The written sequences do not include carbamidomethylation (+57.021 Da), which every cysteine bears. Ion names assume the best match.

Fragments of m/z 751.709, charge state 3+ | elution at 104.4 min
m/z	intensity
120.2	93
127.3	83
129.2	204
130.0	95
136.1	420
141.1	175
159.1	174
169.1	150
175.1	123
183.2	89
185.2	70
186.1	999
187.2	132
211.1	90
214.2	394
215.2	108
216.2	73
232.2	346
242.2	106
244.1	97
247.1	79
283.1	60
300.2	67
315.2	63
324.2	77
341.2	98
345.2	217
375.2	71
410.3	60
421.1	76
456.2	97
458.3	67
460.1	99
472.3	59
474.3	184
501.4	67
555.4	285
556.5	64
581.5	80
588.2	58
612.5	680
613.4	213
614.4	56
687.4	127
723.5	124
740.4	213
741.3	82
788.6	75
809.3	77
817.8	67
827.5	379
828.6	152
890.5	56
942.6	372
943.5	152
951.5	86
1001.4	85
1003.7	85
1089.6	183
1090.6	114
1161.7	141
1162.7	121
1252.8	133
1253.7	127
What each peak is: [(120.2, "immonium F"), (136.1, "immonium Y"), (159.1, "immonium W"), (175.1, "y1"), (186.1, "a2"), (214.2, "b2"), (232.2, "y2"), (345.2, "b3 or y3"), (458.3, "y4"), (460.1, "b4"), (501.4, "b8^2+"), (555.4, "y5"), (556.5, "y5 isotope"), (588.2, "b5"), (612.5, "y6"), (613.4, "y6 isotope"), (687.4, "b6"), (723.5, "y7-17"), (740.4, "y7"), (741.3, "y7 isotope"), (827.5, "y8"), (828.6, "y8 isotope"), (942.6, "y9"), (943.5, "y9 isotope"), (1001.4, "b8"), (1089.6, "y10"), (1090.6, "y10 isotope"), (1252.8, "y11"), (1253.7, "y11 isotope")]
First choice: NVMDKVWQYFDSQGPLIGR (prob. 0.99)
Elemental formula: C102H153N27O29S
Intensity explained: 66%
Cleavages seen: 14 of 18
Source protein: Amidohydrolase 2 (MSMEI_0612, I7FDU9)
Species: Mycolicibacterium smegmatis
Stretches of unproven order: N1-V2, M3-D4, W7-Q8

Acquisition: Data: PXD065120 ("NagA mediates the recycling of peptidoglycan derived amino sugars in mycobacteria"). Taxon: Mycolicibacterium smegmatis. Conditions of this sample: material: whole cells; medium: Middlebrook 7H9; time: mid-exponential phase (OD600 0.8); genotype: wild type. Digestion protease: trypsin. Measurements were performed with Orbitrap Fusion as the instrument. Fragment masses are of low resolution, good to about 0.5 m/z.